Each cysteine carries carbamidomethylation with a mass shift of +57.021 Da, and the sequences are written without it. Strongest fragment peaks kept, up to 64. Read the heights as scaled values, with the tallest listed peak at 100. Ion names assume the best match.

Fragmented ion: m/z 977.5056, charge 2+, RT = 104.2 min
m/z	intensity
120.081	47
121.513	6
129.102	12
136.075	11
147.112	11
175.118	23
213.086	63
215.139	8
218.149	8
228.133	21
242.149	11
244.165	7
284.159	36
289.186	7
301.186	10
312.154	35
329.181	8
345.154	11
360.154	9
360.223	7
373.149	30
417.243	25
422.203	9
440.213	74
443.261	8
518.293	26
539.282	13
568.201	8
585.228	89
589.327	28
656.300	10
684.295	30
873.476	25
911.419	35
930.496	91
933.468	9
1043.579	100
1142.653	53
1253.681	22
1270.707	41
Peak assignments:
- y1, 147.112
- y2, 218.149
- y3, 289.186
- y4, 360.223
- y5, 417.243
- y6, 518.293
- y7, 589.327
- y10, 873.476
- y11, 930.496
- y12, 1043.579
- y13, 1142.653
- y14, 1270.707
- b3, 373.149
- b5, 585.228
- b6, 684.295
- b8, 911.419
- y1-H2O, 129.102
- y14-NH3, 1253.681
- b5-NH3, 568.201
- a3, 345.154
- a6, 656.300
- internal-PD, 213.086
- internal-VQ, 228.133
- internal-PDV, 312.154
- internal-FPD, 360.154
- internal-PDVQ, 440.213
- internal-PDVQV, 539.282
- F immonium, 120.081
Candidates: {"[-17.0265]-QNFPDVQVIGGNIATGAAAK": "99%"}
Modifications: cyclisation to pyroglutamate on the N-terminus
Chemical formula: C86H136N24O28
Calculated monoisotopic mass: 1952.9956 Da
Precursor mass error: +0.5 ppm
Share of listed intensity explained: 86%
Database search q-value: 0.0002
Measured neutral mass: 1952.997 Da

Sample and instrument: Enzyme used for proteolysis: trypsin. Tandem mass spectra were obtained on Q Exactive HF.